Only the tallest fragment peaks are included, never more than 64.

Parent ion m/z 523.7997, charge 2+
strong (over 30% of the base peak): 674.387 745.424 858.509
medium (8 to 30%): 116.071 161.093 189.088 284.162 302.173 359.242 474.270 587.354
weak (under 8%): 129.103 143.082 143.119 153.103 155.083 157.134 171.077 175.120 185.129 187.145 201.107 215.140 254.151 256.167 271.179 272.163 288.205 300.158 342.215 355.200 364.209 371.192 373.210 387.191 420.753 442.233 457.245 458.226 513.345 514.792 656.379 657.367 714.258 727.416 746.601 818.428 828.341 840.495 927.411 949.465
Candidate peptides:
* STIASLDALR (99%)
Mods: none
Chemical formula: C44H79N13O16
Theoretical neutral mass: 1045.5768 Da
Error: +7.7 ppm
Intensity explained: 89%
Bond coverage: 8 of 9
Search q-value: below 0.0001
Protein match: NADP oxidoreductase (C3Y92_00830, A0A4P6HJ93)
Neutral mass: 1045.585 Da
Matched peaks: 745.424 (y7); 674.387 (y6); 858.509 (y8); 284.162 (b3-H2O); 189.088 (b2); 587.354 (y5); 161.093 (a2); 359.242 (y3); 474.270 (y4); 302.173 (b3); 175.120 (y1); 185.129 (internal IA); 157.134 (internal IA-CO); 171.077 (b2-H2O); 187.145 (internal TI-CO); 727.416 (y7-H2O); 373.210 (b4); 254.151 (internal IAS-H2O); 840.495 (y8-H2O); 215.140 (internal TI); 420.753 (y8-H2O++); 514.792 (precursor-H2O++); 387.191 (internal ASLD); 657.367 (y6-NH3); 656.379 (y6-H2O); 457.245 (y4-NH3); 364.209 (y7-H2O++); 288.205 (y2); 271.179 (y2-NH3); 442.233 (b5-H2O); 355.200 (b4-H2O); 272.163 (internal IAS); 300.158 (internal LDA); 342.215 (y3-NH3)

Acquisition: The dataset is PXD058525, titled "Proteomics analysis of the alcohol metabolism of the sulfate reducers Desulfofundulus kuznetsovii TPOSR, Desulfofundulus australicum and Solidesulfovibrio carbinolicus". Recorded for this sample: material: cells; genotype: wild type; treatment: electron donor: ethanol; dose: 20 mM; medium: sulfate basal medium with cobalt and vitamin B12; time: mid-exponential phase. Digestion: trypsin. Setup: Orbitrap Exploris 480, HCD.